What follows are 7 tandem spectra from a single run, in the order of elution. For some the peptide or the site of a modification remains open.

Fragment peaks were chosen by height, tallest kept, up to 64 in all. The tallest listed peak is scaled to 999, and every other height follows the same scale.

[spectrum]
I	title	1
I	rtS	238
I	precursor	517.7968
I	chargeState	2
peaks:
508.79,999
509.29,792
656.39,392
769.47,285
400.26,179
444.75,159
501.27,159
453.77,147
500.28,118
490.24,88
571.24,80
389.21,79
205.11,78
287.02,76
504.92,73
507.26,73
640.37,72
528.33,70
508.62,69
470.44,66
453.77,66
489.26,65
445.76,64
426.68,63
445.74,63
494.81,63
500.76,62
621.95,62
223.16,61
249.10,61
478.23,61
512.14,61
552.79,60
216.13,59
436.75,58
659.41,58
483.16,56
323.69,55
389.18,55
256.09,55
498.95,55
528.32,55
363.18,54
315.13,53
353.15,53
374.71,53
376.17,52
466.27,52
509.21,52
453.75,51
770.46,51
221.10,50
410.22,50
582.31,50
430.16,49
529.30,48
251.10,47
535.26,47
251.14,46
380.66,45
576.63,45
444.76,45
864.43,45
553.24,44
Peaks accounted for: 400.26 y3 | 528.33 y4 | 656.39 y5 | 769.47 y6 | 453.77 y7^2+ | 444.75 b7^2+ | 249.10 b2-NH3 | 489.26 b4-H2O | 490.24 b4-NH3 | 508.79 prec-H2O^2+ | 509.29 prec-NH3^2+
Ranking:
  QHIQQPRK (confidence 98%)

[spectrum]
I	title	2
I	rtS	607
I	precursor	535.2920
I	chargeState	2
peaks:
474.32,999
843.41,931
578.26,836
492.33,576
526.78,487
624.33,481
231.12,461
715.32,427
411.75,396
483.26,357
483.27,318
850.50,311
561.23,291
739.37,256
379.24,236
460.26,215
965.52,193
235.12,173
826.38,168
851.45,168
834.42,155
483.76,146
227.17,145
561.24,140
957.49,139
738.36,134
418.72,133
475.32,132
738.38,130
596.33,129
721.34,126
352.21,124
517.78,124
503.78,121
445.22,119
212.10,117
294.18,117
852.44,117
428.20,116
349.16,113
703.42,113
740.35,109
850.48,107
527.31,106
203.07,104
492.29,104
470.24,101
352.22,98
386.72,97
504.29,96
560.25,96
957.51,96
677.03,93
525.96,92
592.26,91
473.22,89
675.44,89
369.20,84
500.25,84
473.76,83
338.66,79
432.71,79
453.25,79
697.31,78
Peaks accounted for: 578.26 y5 | 715.32 y6 | 843.41 y7 | 227.17 b2 | 492.33 b4 | 703.42 b6 | 352.21 b6^2+ | 850.48 b7 | 203.07 y2-NH3 | 560.25 y5-H2O | 561.23 y5-NH3 | 697.31 y6-H2O | 349.16 y6-H2O^2+ | 826.38 y7-NH3 | 470.24 y8-NH3^2+ | 474.32 b4-H2O | 526.78 prec-NH3^2+ | 379.24 internal IKH | 473.22 internal PNFN
Ranking:
  IIKHPNFNS (confidence 95%)

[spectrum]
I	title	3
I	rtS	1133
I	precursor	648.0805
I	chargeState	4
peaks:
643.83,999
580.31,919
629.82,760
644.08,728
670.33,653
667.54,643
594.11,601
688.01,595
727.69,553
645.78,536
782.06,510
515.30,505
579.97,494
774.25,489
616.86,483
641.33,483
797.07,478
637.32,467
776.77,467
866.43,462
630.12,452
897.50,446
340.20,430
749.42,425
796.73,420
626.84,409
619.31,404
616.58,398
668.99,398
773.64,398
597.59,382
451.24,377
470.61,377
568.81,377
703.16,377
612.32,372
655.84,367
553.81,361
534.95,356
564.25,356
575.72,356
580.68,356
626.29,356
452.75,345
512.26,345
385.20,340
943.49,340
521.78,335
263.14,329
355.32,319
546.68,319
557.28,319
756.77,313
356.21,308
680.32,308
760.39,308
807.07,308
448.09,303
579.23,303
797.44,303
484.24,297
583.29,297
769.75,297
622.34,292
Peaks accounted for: nothing assigned
Ranking: no reliable match

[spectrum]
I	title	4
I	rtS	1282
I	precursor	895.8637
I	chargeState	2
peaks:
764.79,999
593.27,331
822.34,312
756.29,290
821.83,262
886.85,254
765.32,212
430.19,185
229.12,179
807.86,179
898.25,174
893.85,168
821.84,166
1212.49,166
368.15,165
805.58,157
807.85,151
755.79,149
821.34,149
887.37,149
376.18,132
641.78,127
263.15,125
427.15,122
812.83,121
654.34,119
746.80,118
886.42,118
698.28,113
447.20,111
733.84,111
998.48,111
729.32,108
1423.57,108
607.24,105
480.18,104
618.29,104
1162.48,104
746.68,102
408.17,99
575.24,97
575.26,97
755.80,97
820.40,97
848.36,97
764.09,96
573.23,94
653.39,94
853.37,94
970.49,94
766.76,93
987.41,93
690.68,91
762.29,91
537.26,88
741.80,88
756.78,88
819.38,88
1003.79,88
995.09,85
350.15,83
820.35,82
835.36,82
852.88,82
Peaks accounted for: 263.15 y2 | 1423.57 y12 | 368.15 b3 | 593.27 b5 | 1212.49 b10 | 764.79 b13^2+ | 821.34 b14^2+ | 822.34 y14-H2O^2+ | 350.15 b3-H2O | 447.20 b4-H2O | 575.26 b5-H2O | 698.28 b12-H2O^2+ | 755.79 b13-H2O^2+ | 756.29 b13-NH3^2+ | 812.83 b14-NH3^2+ | 886.85 prec-H2O^2+ | 480.18 internal DYSN | 821.83 b14^2+ isotope | 821.84 b14^2+ isotope
Ranking:
  EHTPQPEDDYSNDLM (confidence 90%)

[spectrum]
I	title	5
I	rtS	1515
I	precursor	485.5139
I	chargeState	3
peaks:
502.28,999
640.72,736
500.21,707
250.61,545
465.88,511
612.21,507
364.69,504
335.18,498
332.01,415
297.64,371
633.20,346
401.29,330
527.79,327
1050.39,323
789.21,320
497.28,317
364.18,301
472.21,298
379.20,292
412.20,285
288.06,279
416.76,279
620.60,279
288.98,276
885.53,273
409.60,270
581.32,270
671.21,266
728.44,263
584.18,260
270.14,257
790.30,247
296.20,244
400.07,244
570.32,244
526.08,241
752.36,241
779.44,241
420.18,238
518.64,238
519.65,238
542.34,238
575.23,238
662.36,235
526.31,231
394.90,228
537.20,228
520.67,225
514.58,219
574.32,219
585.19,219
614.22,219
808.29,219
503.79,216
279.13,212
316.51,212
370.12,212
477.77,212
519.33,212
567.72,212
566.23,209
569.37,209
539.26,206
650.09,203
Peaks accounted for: nothing assigned
Ranking: not identified

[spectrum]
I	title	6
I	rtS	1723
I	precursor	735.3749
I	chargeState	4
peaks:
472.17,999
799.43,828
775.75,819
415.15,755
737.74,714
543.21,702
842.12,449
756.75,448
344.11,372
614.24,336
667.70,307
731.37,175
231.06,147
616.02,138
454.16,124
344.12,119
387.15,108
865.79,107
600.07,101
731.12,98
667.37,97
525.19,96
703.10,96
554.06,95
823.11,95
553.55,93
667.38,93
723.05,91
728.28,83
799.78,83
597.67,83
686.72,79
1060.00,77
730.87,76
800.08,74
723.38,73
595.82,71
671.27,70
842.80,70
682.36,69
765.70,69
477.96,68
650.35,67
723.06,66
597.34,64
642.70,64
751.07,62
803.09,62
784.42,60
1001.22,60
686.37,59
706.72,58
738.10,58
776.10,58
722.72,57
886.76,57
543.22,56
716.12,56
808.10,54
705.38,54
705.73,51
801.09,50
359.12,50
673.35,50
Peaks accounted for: nothing assigned
Ranking: no reliable match

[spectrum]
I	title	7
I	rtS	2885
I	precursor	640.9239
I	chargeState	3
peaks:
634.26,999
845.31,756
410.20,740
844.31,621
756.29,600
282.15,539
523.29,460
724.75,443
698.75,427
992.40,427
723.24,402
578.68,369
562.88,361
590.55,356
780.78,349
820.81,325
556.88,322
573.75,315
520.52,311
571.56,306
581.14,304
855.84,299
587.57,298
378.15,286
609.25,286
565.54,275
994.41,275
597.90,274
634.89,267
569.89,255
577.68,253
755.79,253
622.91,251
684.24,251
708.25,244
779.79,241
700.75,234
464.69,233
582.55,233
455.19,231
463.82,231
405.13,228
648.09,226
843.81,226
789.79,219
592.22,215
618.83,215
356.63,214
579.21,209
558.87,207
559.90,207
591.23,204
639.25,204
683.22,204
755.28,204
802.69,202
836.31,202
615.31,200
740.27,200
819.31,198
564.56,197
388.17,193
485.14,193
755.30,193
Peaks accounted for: nothing assigned
Ranking: none found

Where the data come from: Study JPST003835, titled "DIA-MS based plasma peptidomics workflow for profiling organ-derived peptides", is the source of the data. The material is from Mus musculus. Experimental condition: material: pancreas; extract: endogenous peptide extract. Digestion enzyme: none used. The instrument in this experiment was timsTOF HT.